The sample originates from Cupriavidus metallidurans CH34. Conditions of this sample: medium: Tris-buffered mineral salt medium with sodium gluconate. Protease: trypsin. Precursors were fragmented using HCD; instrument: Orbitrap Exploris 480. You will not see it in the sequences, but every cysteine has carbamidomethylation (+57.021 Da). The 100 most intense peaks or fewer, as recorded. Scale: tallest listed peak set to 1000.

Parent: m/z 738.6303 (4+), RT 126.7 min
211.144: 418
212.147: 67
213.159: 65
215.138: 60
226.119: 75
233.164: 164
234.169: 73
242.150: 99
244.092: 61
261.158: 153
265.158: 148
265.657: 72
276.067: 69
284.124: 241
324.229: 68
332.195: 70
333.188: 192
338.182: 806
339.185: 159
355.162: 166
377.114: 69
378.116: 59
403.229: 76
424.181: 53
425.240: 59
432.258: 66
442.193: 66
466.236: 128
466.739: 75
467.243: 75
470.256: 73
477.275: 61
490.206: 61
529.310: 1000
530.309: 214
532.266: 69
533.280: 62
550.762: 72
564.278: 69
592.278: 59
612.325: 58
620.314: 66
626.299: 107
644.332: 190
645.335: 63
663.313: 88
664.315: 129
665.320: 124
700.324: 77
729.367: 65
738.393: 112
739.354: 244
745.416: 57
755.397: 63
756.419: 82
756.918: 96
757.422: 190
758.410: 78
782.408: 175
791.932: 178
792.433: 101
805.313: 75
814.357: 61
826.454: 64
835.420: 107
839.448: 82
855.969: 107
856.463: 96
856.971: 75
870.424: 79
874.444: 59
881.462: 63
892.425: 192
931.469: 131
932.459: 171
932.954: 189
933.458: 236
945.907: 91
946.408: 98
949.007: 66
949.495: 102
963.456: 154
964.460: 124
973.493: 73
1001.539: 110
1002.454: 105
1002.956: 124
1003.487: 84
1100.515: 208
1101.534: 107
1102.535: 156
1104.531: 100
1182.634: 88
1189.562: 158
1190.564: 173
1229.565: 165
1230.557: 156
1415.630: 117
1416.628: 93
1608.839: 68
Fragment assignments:
333.188: y(3) +TGR
432.258: y(4) +V
529.310: y(5) +P
265.158: y(5)(2+)
644.332: y(6) +D
757.422: y(7) +L
477.275: y(9)(2+) +PV
756.419: y(14)(2+)
791.932: y(15)(2+) +A
855.969: y(16)(2+) +Q
949.007: y(17)(2+) +W
242.150: b(3) +GIA
284.124: int. PAD
355.162: int. APAD
425.240: int. PVLD
442.193: int. PADAS
265.657: y(5)(2+)+i
530.309: y(5)+i
645.335: y(6)+i
756.918: y(14)(2+)+i
792.433: y(15)(2+)+i
856.463: y(16)(2+)+i
856.971: y(16)(2+)+2i
Proposed sequence: GIAPADASLGSDWQAFRPASPVLDPVTGR
Conf.: 90%
Elemental formula: C131H203N37O41
Error: -0.5 ppm
Share of listed intensity explained: 29%
Bonds covered: 11 of 28
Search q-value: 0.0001
Probably mixed in: LFSDAGFAVISGGGPGIMEAANK (3+), giving b(2) 261.158, y(3) 332.195, y(4) 403.229, y(6) 663.313, y(12) 1101.534